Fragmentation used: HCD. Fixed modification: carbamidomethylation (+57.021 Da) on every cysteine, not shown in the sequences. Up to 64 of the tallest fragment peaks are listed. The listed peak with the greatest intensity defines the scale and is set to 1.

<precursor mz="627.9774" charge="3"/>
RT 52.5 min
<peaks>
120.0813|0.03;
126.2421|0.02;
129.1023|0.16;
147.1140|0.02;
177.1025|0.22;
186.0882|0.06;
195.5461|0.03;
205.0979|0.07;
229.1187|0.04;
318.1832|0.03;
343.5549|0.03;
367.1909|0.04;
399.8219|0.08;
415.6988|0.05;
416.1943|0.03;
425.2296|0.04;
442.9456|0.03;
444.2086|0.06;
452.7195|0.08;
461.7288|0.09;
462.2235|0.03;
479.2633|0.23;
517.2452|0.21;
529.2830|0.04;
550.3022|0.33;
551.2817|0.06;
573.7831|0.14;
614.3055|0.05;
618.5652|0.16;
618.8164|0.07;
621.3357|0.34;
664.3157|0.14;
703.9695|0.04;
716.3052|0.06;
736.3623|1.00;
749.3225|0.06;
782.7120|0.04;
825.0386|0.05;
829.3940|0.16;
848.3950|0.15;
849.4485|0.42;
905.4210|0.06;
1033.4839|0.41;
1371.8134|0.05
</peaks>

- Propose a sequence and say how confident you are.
  FIKDCPSGQLDAAGFQK
Chance of being right: 99%

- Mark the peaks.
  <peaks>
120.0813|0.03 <immonium F>;
126.2421|0.02 <?>;
129.1023|0.16 <y1-18>;
147.1140|0.02 <y1>;
177.1025|0.22 <int. GF-28>;
186.0882|0.06 <int. GQ>;
195.5461|0.03 <?>;
205.0979|0.07 <int. GF>;
229.1187|0.04 <int. LD>;
318.1832|0.03 <?>;
343.5549|0.03 <?>;
367.1909|0.04 <?>;
399.8219|0.08 <?>;
415.6988|0.05 <b7-18^2>;
416.1943|0.03 <b7-17^2>;
425.2296|0.04 <y8^2>;
442.9456|0.03 <?>;
444.2086|0.06 <b8-18^2>;
452.7195|0.08 <?>;
461.7288|0.09 <?>;
462.2235|0.03 <?>;
479.2633|0.23 <y4>;
517.2452|0.21 <b9^2>;
529.2830|0.04 <?>;
550.3022|0.33 <y5>;
551.2817|0.06 <?>;
573.7831|0.14 <b10^2>;
614.3055|0.05 <?>;
618.5652|0.16 <?>;
618.8164|0.07 <?>;
621.3357|0.34 <y6>;
664.3157|0.14 <b5>;
703.9695|0.04 <?>;
716.3052|0.06 <?>;
736.3623|1.00 <y7>;
749.3225|0.06 <?>;
782.7120|0.04 <?>;
825.0386|0.05 <?>;
829.3940|0.16 <?>;
848.3950|0.15 <b7>;
849.4485|0.42 <y8>;
905.4210|0.06 <b8>;
1033.4839|0.41 <b9>;
1371.8134|0.05 <?>
</peaks>

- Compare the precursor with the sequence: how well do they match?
  The error is +0.7 ppm, given a calculated m/z of 627.9770.

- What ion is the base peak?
  m/z 736.3623 is identified as y7, representing the last 7 residues (DAAGFQK), charge 1+.

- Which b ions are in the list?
  b5, b7, b8, b9 and b10.